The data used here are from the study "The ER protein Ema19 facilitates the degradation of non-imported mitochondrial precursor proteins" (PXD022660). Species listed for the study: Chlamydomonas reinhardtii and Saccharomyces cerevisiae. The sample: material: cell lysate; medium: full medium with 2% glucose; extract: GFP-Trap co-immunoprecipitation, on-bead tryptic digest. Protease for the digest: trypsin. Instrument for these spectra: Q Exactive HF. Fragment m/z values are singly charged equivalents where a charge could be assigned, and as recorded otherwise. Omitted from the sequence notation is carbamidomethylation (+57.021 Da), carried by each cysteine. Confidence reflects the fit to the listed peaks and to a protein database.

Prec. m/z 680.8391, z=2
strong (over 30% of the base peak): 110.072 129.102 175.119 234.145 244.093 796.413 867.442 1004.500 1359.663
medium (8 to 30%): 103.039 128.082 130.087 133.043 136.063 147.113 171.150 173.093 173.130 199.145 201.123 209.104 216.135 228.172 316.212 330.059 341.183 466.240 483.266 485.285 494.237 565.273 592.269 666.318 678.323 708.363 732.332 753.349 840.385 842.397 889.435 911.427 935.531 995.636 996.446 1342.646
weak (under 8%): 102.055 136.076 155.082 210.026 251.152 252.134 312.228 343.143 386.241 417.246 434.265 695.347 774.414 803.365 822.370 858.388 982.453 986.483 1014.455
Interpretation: GDAIHATSSSSISK (very high, 99%)
Formula: C55H93N17O23; Calculated monoisotopic mass: 1359.6630 Da; Error: +0.5 ppm; Intensity explained: 53%; Bonds covered: 11 of 13; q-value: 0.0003; Source protein: Coatomer subunit beta (SEC26, P41810); Protein positions: 716-729; Precursor neutral mass: 1359.664 Da; Stretches of unproven order: G1-A3
Explained peaks:
ion	m/z
H immonium	110.072
y1-H2O	129.102
y1-NH3	130.087
y1	147.113
int(AT-H2O)	155.082
int(AT)	173.093
int(SI-CO)	173.130
int(SI)	201.123
int(HA)	209.104
y2-H2O	216.135
y2	234.145
b3	244.093
int(IH)	251.152
y4	434.265
a5	466.240
b5	494.237
b6	565.273
b7	666.318
y7-NH3	678.323
b8	753.349
y8	796.413
b9-H2O	822.370
b9	840.385
y9	867.442
y10-H2O	986.483
b11-H2O	996.446
y10	1004.500
b11	1014.455